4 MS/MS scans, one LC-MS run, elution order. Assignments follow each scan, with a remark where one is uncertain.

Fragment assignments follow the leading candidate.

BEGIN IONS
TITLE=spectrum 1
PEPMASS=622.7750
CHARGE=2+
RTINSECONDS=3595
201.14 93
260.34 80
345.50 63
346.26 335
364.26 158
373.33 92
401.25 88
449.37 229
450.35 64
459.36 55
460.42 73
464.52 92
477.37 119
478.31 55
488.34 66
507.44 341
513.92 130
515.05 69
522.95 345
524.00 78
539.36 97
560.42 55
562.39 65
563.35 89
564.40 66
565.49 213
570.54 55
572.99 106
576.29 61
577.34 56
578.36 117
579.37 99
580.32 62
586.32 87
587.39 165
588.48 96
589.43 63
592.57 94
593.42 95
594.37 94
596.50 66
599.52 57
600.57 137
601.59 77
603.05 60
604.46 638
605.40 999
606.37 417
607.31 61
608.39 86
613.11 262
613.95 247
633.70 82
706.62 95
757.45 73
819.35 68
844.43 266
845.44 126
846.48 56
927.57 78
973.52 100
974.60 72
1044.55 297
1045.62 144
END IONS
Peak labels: nothing assigned
Call: not identified
Neutral mass: 1243.535 Da

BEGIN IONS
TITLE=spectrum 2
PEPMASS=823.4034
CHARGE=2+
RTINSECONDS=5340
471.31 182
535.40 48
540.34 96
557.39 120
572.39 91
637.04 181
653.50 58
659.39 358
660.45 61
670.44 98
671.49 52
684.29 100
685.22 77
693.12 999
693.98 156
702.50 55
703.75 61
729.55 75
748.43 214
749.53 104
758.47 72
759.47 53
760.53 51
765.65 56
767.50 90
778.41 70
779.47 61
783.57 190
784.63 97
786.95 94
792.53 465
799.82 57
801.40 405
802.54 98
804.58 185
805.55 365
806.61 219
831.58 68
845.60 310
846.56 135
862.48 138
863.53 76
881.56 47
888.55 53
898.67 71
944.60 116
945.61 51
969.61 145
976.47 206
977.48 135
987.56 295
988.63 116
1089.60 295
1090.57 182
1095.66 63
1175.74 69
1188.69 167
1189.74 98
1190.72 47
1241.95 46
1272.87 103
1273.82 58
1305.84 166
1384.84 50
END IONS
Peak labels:
471.31 → y5+
557.39 → b6-NH3+
572.39 → y6+
659.39 → y7+
660.45 → y7+ isotope
684.29 → b8-H2O+
702.50 → b8+
758.47 → y8+
801.40 → b9+
802.54 → b9+ isotope
845.60 → y9+
846.56 → y9+ isotope
888.55 → b10+
944.60 → y10+
945.61 → y10+ isotope
987.56 → b11+
988.63 → b11+ isotope
1175.74 → b13+
Call: EASSQAGAVSVSTPNAGL
Confidence: highly likely
Theoretical neutral mass: 1644.7955 Da
Protein match: Isoform 2 of Neuroblast differentiation-associated protein AHNAK (AHNAK, Q09666-2)
Neutral mass: 1644.792 Da

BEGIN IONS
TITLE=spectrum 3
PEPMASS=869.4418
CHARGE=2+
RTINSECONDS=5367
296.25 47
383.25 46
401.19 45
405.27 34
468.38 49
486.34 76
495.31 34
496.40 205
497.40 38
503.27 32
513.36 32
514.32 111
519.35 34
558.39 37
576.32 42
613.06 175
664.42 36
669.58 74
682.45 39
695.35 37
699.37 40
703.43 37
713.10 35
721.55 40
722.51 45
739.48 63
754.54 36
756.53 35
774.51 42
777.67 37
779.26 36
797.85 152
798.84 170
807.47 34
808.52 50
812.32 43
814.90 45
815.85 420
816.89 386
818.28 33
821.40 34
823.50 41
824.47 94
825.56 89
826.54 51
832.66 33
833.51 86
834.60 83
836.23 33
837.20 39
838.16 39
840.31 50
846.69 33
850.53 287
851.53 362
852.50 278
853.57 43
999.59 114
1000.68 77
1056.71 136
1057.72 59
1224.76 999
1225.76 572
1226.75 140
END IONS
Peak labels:
296.25 → b3-H2O+
383.25 → b4-H2O+
401.19 → b4+
486.34 → a5+
496.40 → b5-H2O+
497.40 → b5-H2O+ isotope
514.32 → b5+
519.35 → y5+
613.06 → y14++
664.42 → b7-H2O+
669.58 → y15++
682.45 → b7+
703.43 → y7+
713.10 → y16++
721.55 → b8-H2O+
739.48 → b8+
756.53 → y8-H2O+
774.51 → y8+
808.52 → a9+
999.59 → y11+
1000.68 → y11+ isotope
1056.71 → y12+
1057.72 → y12+ isotope
1224.76 → y14+
1225.76 → y14+ isotope
Call: SPESLPAGPGAAALEGGTR
Confidence: almost certain
Theoretical neutral mass: 1736.8693 Da
Protein match: Cystin-1 (CYS1, Q717R9)
Neutral mass: 1736.869 Da

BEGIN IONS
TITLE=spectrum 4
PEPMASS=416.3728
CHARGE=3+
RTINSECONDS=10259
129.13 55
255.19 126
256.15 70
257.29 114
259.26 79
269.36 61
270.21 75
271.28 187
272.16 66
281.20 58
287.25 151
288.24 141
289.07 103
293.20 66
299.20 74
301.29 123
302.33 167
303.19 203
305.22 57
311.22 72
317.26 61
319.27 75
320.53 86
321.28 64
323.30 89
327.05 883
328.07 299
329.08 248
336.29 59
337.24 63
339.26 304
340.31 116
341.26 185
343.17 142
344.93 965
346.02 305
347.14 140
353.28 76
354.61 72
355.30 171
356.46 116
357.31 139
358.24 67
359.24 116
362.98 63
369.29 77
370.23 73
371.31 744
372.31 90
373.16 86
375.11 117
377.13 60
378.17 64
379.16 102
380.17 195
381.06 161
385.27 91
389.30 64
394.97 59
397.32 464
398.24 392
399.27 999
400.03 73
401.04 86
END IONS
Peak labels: nothing assigned
Call: unassigned
Neutral mass: 1246.097 Da

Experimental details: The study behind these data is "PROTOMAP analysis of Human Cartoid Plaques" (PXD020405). The specimen is from Homo sapiens. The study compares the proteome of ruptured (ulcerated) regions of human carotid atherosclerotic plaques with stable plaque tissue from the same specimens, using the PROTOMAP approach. Sample conditions: material: carotid atherosclerotic plaque tissue; clinical group: carotid atherosclerosis; method: SDS-PAGE in-gel tryptic digest, label-free LC-MS/MS; fraction: gel band 21. Protein cleavage by trypsin. Fragmentation type: CID. The fragment scans are low resolution (about ±0.5 m/z).